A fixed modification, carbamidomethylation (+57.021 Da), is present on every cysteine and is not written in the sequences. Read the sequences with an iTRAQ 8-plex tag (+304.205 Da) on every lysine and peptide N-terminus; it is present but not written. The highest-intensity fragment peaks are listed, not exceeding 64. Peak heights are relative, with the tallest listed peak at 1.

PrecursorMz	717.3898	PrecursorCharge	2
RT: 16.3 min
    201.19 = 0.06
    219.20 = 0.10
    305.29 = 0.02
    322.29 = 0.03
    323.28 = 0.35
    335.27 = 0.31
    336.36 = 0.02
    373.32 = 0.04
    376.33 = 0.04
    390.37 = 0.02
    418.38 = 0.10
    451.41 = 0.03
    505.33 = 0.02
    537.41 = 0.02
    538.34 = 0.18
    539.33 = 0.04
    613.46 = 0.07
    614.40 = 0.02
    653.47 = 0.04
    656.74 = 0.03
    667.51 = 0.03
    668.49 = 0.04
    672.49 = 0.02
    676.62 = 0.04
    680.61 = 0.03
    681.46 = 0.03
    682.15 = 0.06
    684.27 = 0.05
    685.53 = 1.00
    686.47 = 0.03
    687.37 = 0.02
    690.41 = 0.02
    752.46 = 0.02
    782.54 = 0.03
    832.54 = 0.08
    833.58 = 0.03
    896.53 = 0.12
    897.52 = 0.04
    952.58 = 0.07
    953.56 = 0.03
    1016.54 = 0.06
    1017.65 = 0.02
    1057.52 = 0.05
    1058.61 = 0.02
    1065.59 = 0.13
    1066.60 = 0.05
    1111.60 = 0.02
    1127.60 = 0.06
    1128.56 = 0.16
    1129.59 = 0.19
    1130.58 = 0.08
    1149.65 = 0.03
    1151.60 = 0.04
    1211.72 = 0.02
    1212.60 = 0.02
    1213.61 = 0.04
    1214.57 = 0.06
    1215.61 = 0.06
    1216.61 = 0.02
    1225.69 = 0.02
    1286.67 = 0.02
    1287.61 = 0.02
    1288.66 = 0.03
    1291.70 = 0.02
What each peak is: 376.33 (b1); 451.41 (y1); 505.33 (b2); 538.34 (y2); 539.33 (y2 13C); 667.51 (y3-H2O); 668.49 (y3-NH3); 685.53 (y3); 686.47 (y3 13C); 782.54 (y4-H2O); 896.53 (b5); 897.52 (b5 13C)
Ranked matches:
* AEEDFSK | tentative, 45%
* LSM[Oxidation]EDSK | doubtful, 10%
* something unlisted | tentative, 45%
More than one sequence is compatible with the scan.
Observed mass: 1432.765 Da

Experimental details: Sample source (organism): Rattus rattus. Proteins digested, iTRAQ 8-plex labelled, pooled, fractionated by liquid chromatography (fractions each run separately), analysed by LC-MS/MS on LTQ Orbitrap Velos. Sample conditions: material: INS-1E insulinoma cells; strain: INS-1E. The proteins underwent trypsin digestion. How were the spectra acquired? On LTQ Orbitrap Velos, using CID. Low-resolution MS/MS; allow 0.5 m/z on fragment masses.